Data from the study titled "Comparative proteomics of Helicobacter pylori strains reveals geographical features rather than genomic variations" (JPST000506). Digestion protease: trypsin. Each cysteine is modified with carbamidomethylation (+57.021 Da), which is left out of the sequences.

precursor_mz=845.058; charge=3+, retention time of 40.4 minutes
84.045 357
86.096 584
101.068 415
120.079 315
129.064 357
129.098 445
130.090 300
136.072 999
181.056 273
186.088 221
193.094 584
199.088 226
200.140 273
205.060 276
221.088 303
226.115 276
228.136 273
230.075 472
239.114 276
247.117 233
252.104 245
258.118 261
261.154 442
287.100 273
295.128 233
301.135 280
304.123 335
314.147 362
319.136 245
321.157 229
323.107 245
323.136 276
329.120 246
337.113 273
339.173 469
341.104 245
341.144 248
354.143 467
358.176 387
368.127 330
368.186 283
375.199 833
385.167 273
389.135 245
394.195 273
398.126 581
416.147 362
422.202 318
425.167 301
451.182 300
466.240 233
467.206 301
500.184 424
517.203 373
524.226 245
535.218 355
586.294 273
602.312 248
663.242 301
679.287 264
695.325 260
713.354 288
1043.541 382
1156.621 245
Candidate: EDNGFYM(+15.99)GVGYQIGGAQQNINNK
How sure: strong
Mods: oxidation on M7
Share of listed intensity explained: 34%
Bonds covered: 6 of 22
Protein match: Hop family outer membrane protein HopG (hopG, A0AAE7AN09)
Position in protein: 45-67
Taxon: Helicobacter pylori
Termini: one end was not made by the enzyme
Ion assignments:
84.045 357 Imm-E-H2O
86.096 584 Imm-L/I
101.068 415 ?
120.079 315 Imm-F
129.064 357 ?
129.098 445 ?
130.090 300 y1-NH3
136.072 999 ?
181.056 273 ?
186.088 221 int GGA
193.094 584 ?
199.088 226 ?
200.140 273 ?
205.060 276 ?
221.088 303 ?
226.115 276 ?
228.136 273 int IGG
230.075 472 ?
239.114 276 ?
247.117 233 ?
252.104 245 ?
258.118 261 ?
261.154 442 y2
287.100 273 int DNG
295.128 233 ?
301.135 280 ?
304.123 335 ?
314.147 362 int GGAQ
319.136 245 ?
321.157 229 ?
323.107 245 ?
323.136 276 ?
329.120 246 ?
337.113 273 ?
339.173 469 ?
341.104 245 b3-H2O
341.144 248 ?
354.143 467 ?
358.176 387 y3-NH3
368.127 330 int YM(+15.99)G
368.186 283 ?
375.199 833 y3
385.167 273 ?
389.135 245 ?
394.195 273 ?
398.126 581 b4-H2O
416.147 362 b4
422.202 318 ?
425.167 301 ?
451.182 300 ?
466.240 233 ?
467.206 301 int YM(+15.99)GV
500.184 424 ?
517.203 373 ?
524.226 245 ?
535.218 355 ?
586.294 273 ?
602.312 248 y5
663.242 301 ?
679.287 264 ?
695.325 260 ?
713.354 288 y6-NH3
1043.541 382 y10
1156.621 245 y11